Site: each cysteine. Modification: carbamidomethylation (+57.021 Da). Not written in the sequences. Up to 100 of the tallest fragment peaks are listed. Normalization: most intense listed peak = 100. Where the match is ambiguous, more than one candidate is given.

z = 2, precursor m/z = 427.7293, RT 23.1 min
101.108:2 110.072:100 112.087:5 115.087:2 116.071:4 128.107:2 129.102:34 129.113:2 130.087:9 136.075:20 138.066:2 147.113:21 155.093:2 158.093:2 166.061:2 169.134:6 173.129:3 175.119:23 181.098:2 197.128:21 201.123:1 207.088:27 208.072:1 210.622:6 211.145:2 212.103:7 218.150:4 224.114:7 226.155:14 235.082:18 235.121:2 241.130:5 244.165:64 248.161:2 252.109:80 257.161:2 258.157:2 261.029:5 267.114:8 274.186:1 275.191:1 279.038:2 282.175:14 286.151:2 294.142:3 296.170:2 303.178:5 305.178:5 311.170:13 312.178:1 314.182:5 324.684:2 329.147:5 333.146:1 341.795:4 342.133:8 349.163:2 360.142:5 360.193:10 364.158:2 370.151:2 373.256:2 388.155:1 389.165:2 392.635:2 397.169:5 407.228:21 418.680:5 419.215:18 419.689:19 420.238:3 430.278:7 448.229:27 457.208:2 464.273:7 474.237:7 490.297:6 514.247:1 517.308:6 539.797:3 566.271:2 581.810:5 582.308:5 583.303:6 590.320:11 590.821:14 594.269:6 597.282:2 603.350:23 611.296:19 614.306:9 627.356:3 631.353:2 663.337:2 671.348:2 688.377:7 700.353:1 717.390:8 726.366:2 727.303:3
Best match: HNPVYPK
Reliability: 99%
Not ruled out: n/a
Molecular formula: C40H59N11O10
Mass error: -0.7 ppm
Share of listed intensity explained: 63%
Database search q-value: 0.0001
Fragment matches:
101.108  imm(K)
110.072  imm(H)
129.102  y1-H2O
130.087  y1-NH3
136.075  imm(Y)
147.113  y1
169.134  internal PV-CO
197.128  internal PV
212.103  internal NP
224.114  a2
226.155  y2-H2O
235.082  b2-NH3
244.165  y2
252.109  b2
311.170  internal NPV
349.163  b3
360.193  internal PVY
407.228  y3
419.215  precursor-NH3++
420.238  a4
448.229  b4
474.237  internal NPVY
594.269  b5-NH3
603.350  y5
611.296  b5
717.390  y6
Likely co-fragmented peptide: VTRPHGNSGVVR, 3+, precursor 426.91. Ions: y1 175.119, b2 201.123, y2 274.186, y3 373.256, y4 430.278, y5 517.308, y6 631.353, y7 688.377

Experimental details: Proteolytic enzyme: trypsin. Run on Q Exactive.